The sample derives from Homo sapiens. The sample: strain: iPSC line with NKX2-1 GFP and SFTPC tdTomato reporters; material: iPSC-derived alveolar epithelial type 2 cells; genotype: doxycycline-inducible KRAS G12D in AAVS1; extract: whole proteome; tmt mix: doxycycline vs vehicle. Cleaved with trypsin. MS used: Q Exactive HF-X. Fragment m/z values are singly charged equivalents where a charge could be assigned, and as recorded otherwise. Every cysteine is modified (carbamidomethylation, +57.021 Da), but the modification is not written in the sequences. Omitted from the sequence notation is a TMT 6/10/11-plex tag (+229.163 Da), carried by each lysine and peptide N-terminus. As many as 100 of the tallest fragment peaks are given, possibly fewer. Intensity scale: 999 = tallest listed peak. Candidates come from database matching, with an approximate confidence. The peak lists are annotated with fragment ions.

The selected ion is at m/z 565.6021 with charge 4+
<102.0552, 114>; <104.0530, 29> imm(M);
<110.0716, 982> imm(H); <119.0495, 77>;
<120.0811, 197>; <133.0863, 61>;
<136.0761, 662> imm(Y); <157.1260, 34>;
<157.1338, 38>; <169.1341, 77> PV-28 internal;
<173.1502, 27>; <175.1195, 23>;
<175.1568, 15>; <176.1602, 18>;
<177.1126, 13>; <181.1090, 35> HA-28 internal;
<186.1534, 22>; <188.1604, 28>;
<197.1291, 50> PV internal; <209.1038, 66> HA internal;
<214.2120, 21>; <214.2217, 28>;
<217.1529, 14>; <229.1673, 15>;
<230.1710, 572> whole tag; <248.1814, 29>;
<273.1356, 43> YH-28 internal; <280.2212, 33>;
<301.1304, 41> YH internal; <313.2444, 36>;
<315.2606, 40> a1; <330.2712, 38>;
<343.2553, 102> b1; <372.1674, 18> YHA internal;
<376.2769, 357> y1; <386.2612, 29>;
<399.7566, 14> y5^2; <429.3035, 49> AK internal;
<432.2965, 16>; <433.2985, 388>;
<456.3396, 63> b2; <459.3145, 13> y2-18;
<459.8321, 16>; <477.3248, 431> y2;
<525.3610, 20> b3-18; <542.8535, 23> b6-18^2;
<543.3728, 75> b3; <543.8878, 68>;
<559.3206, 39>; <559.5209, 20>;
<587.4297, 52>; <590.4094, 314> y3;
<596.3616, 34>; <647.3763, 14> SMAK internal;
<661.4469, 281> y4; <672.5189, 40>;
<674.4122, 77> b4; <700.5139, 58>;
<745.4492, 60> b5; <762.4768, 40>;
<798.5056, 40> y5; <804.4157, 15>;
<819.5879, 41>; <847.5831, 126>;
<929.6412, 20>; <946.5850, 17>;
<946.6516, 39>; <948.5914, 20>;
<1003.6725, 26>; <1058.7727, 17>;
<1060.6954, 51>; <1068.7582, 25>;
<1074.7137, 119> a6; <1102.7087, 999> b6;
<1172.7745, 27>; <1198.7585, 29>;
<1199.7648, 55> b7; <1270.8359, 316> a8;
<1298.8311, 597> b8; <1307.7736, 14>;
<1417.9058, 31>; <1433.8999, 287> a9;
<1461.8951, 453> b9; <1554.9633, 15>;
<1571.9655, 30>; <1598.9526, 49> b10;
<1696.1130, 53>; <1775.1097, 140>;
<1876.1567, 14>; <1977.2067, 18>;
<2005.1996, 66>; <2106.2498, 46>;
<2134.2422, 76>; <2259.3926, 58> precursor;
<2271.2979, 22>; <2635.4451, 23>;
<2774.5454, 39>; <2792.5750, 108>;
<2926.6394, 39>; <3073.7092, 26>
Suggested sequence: LLSMAKPVYHAITK
P(correct): 0.99
Modified residues: only the fixed ones; Molecular formula: C97[13C]12H182N21[15N]3O24S; Precursor error: -0.0 ppm; Intensity explained: 72%; Bond coverage: 13 of 13; Organism: Homo sapiens; Precursor neutral mass: 2258.379 Da